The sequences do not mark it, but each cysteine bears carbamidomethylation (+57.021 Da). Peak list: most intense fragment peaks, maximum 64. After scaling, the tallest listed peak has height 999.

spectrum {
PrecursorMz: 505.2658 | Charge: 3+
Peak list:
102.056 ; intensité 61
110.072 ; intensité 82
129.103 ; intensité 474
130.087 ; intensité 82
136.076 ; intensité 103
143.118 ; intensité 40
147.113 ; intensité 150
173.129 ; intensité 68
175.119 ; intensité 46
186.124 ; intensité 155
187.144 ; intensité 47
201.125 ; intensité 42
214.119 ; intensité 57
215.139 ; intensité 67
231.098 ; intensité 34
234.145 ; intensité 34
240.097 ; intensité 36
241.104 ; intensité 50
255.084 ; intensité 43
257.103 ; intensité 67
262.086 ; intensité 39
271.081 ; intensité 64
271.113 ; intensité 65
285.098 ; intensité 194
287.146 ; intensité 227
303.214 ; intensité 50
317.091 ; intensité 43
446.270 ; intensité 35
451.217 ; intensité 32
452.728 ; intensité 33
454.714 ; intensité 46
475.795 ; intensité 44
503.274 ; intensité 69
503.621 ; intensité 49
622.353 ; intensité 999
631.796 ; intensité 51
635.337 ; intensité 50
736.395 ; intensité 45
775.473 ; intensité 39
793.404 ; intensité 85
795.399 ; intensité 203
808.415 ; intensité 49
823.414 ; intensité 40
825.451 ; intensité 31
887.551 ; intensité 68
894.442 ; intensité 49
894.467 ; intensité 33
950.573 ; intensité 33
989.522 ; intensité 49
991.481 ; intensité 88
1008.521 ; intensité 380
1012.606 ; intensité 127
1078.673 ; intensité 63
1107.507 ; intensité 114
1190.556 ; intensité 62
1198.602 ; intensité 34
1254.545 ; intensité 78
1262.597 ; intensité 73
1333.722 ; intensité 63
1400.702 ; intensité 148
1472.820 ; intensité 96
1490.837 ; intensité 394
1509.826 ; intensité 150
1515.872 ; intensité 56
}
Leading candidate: LSKYQASTSNTVSK (confidence 90%)
Mods: none | Chemical formula: C64H108N18O24 | Calculated monoisotopic mass: 1512.7784 Da | Intensity explained: 20% | Cleavages seen: 8 of 13 | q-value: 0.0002 | Neutral mass: 1512.776 Da | Stretches of unproven order: K3-Q5, S9-V12
Peaks accounted for: y1-H2O 129.10, y1-NH3 130.09, immonium Y 136.08, y1 147.11, a2 173.13, b2 201.13, y2 234.15, y6 635.34, y7 736.40, y8 823.41, y9 894.44, y13 1400.70

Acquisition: The study's record names Homo sapiens and Mus musculus. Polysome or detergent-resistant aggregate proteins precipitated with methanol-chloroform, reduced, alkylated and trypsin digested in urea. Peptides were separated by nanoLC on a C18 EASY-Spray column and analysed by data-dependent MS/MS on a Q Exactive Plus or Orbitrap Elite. Sample conditions: method: HCD, Orbitrap MS/MS peak list (MaxQuant). The peptides come from proteins digested with trypsin. Fragment m/z values are singly charged equivalents where a charge could be assigned, and as recorded otherwise.